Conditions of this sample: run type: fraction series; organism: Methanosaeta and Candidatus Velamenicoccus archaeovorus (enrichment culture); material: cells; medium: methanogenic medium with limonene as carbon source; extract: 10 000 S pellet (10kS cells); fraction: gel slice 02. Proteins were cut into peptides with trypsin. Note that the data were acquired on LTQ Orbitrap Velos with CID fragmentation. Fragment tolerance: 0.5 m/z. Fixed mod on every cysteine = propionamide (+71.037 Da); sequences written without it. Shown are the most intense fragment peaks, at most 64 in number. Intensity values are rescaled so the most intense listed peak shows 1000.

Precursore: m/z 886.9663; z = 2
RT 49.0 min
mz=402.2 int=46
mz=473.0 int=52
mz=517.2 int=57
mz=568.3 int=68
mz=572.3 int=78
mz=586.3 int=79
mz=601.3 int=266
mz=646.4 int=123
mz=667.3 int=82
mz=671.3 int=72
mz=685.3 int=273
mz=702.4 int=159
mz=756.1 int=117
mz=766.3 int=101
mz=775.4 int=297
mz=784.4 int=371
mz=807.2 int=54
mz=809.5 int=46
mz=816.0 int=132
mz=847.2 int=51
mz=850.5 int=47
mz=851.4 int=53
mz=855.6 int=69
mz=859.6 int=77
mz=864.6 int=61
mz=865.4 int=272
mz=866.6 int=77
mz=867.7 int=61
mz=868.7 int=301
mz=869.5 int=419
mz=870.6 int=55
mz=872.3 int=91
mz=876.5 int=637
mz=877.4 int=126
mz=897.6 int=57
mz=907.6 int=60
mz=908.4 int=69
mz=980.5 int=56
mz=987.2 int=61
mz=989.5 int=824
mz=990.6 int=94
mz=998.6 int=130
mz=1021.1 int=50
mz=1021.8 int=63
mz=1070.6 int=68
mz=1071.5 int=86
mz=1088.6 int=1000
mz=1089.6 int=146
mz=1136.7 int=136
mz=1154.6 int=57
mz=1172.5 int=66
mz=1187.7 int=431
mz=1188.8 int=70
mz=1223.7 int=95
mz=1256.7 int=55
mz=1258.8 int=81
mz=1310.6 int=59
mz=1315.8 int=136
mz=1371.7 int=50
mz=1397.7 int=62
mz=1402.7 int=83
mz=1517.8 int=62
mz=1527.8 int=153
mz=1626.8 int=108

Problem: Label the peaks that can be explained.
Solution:
m/z 402.2: y4
m/z 517.2: y5
m/z 646.4: y6
m/z 775.4: y7
m/z 876.5: y8
m/z 989.5: y9
m/z 1088.6: y10
m/z 1187.7: y11
m/z 1258.8: y12
m/z 1315.8: y13
m/z 1402.7: y14
m/z 702.4: y14++
m/z 1517.8: y15
m/z 816.0: y16++
m/z 851.4: y17++
m/z 586.3: b7
m/z 685.3: b8
m/z 784.4: b9
m/z 897.6: b10
m/z 998.6: b11
m/z 1256.7: b13
m/z 1371.7: b14
m/z 1527.8: b16
m/z 1626.8: b17
m/z 859.6: y8-NH3
m/z 1070.6: y10-H2O
m/z 1071.5: y10-NH3
m/z 568.3: b7-H2O
m/z 667.3: b8-H2O
m/z 980.5: b11-H2O
m/z 869.5: a10
m/z 877.4: y8 isotope
m/z 990.6: y9 isotope
m/z 1089.6: y10 isotope
m/z 1188.8: y11 isotope

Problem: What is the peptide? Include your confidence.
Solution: AAIDSGAVVITEEDGVVK (0.99)